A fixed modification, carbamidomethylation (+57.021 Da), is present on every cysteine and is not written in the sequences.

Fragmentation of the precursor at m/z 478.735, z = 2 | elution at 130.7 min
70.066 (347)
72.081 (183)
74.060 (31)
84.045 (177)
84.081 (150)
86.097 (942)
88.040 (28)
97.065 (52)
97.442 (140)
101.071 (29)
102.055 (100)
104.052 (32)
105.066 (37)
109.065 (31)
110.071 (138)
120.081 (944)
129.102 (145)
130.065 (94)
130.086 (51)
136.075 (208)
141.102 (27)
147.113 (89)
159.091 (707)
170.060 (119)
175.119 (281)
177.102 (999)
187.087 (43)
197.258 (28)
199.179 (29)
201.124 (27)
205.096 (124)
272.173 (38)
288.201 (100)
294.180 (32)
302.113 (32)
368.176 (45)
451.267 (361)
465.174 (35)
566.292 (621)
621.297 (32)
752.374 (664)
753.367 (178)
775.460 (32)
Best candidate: GFWDYIR, 99%
Modified residues: none | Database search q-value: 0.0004 | Protein match: RUN domain-containing protein 3A (Rundc3a, O08576) | Protein positions: 92-98 | Taxon: Mus musculus | Order taken from the database: G1-F2
Ion assignments: 177.102 [a2], 120.081 [Imm-F], 86.097 [Imm-L/I], 159.091 [Imm-W], 752.374 [y5], 566.292 [y4], 451.267 [y3], 175.119 [y1], 136.075 [Imm-Y], 205.096 [b2], 288.201 [y2], 368.176 [y5-NH3^2], 187.087 [b2-H2O], 465.174 [WDY internal], 302.113 [WD internal], 88.040 [Imm-D]

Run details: Sampled organism(s): Mus musculus. The sample: material: whole brain lysate immunoprecipitate; treatment: anti-Gαo IP, GDP; dose: 100 µM nucleotide; extract: gel plug in-gel tryptic digest. enzyme=trypsin. Mass spectrometer: Q Exactive Plus.